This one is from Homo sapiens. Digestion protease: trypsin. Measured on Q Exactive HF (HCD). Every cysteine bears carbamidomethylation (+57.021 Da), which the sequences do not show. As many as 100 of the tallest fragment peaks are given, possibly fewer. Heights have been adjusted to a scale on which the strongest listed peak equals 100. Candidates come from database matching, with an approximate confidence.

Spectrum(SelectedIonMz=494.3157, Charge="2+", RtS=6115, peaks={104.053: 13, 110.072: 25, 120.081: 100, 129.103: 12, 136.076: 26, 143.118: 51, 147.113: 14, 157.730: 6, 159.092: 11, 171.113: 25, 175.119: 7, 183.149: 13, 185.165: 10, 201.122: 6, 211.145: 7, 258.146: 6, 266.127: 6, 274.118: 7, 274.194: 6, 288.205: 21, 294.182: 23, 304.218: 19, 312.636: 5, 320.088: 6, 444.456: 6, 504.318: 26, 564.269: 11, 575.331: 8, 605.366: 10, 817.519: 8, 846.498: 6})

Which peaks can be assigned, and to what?
  147.113 y1 +K
  294.182 y2 +F
  504.318 y4 +PL
  605.366 y5 +T
  817.519 y7 +VL
  171.113 b2 +AV
  129.103 y1-18
  143.118 a2
  183.149 internal PL-28
  211.145 internal PL
  120.081 immonium F

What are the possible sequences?
AVVLTPLFK
Match probability: 99%

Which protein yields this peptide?
N-terminal kinase-like protein (SCYL1, Q96KG9), residues 328 to 336.

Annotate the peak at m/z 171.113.
Peak m/z 171.113 -> b2: the first 2 residues (AV), charge 1+.

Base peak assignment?
That peak, m/z 120.081, is immonium F: the immonium ion of phenylalanine.